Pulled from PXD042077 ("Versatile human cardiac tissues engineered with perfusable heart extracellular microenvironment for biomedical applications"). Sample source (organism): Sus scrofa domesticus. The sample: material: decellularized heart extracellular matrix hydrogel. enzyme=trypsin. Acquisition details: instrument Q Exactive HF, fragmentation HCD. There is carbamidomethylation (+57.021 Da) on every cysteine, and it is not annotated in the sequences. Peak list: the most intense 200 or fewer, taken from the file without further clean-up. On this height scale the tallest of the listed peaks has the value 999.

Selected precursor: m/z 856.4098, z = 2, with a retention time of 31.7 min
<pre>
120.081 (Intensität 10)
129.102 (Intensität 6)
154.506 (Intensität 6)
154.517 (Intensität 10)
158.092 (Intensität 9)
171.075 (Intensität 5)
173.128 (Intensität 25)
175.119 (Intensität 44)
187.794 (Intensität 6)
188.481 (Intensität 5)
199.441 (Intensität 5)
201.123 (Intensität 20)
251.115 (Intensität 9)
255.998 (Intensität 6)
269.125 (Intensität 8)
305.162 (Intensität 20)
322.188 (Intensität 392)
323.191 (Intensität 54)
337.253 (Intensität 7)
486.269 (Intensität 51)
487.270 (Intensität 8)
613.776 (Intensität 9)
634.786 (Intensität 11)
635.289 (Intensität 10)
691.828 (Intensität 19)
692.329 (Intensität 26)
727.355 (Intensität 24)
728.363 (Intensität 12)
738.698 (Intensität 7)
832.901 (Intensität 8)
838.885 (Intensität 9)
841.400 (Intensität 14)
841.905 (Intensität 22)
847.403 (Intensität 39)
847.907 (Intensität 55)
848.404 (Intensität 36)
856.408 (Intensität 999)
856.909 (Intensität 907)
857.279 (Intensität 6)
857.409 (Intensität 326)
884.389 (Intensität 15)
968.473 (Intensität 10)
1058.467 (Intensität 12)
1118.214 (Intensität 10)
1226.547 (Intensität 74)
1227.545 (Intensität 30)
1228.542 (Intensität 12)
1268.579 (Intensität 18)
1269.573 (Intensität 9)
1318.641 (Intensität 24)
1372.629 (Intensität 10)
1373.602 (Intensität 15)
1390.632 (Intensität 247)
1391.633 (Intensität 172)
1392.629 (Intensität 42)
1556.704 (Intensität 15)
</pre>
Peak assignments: precursor(2+) = 856.408 | precursor(2+)+i = 856.909 | y_2 = 322.188 | precursor(2+)+2i = 857.409 | b_14 = 1390.632 | b_14+i = 1391.633 | y_12 = 1226.547 | precursor-NH3(2+) = 847.907 | y_2+i = 323.191 | b_4 = 486.269 | y_1 = 175.119 | b_14+2i = 1392.629 | precursor-H2O(2+) = 847.403 | precursor-NH3(2+)+i = 848.404 | y_12+i = 1227.545 | y_13(2+)+i = 692.329 | a_2 = 173.128 | b_2 = 201.123 | y_2-NH3 = 305.162 | y_13(2+) = 691.828 | y_8 = 884.389 | b_14-NH3 = 1373.602 | y_10 = 1058.467 | y_12+2i = 1228.542 | b_10-H2O = 968.473 | immonium F = 120.081 | b_14-H2O = 1372.629 | y_12(2+) = 613.776 | y_1-NH3 = 158.092 | b_4+i = 487.270
Likeliest peptide: SLERPASSASMASDFR
Confidence: strong, 90%
Molecular formula: C70H114N22O26S | Bond coverage: 7 of 15 | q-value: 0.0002